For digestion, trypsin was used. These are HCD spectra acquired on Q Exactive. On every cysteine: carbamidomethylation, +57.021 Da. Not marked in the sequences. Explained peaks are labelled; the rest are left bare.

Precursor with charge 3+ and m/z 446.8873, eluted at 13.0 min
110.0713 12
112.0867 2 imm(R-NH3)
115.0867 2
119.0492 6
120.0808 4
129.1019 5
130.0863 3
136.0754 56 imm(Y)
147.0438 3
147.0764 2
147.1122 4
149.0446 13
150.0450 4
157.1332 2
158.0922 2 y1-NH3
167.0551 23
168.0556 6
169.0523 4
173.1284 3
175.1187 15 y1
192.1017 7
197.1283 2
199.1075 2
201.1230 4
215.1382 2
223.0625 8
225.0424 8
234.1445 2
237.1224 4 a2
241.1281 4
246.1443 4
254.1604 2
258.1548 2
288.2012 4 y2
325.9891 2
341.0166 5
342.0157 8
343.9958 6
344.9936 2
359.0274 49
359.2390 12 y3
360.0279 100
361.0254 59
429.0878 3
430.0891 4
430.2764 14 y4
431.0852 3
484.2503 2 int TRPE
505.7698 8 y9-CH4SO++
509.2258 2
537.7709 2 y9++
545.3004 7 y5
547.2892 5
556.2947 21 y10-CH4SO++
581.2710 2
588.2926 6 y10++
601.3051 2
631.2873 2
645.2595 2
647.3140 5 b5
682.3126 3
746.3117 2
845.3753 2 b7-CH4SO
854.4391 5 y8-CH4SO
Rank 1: YTRPEM[Oxidation]DAAIR
Confidence: 0.99
Not ruled out: n/a
Formula: C56H91N17O19S
Intensity explained: 29%
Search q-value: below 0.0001
Neutral mass: 1337.640 Da
Residues whose order the peaks leave open: R3-E5